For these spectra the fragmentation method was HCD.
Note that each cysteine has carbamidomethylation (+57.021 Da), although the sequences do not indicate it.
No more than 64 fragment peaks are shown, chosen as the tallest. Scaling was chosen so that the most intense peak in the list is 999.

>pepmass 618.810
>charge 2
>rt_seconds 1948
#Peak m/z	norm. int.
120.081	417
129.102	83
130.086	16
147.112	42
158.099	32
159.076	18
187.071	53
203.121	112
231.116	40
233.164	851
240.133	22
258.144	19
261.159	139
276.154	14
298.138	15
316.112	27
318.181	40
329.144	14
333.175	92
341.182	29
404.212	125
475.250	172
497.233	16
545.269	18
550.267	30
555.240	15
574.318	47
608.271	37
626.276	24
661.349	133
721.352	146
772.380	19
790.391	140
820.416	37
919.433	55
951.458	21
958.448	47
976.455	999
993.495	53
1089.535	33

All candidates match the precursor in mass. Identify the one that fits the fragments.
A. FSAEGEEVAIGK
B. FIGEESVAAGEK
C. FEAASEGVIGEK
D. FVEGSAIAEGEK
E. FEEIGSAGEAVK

The answer is B, FIGEESVAAGEK. Tally of matched b and y ions: 3 for A, 14 for B, 5 for C, 5 for D and 5 for E.

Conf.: confident, 99%
What each peak is: 120.081 [imm F] | 129.102 [y1-H2O+] | 130.086 [y1-NH3+] | 147.112 [y1+] | 159.076 [internal GE-CO] | 187.071 [internal GE] | 233.164 [a2+] | 258.144 [y2-H2O+] | 261.159 [b2+] | 276.154 [y2+] | 316.112 [internal GEE] | 318.181 [b3+] | 329.144 [internal AAGE] | 333.175 [y3+] | 404.212 [y4+] | 475.250 [y5+] | 545.269 [y11++] | 574.318 [y6+] | 661.349 [y7+] | 772.380 [y8-H2O+] | 790.391 [y8+] | 919.433 [y9+] | 958.448 [y10-H2O+] | 976.455 [y10+] | 1089.535 [y11+]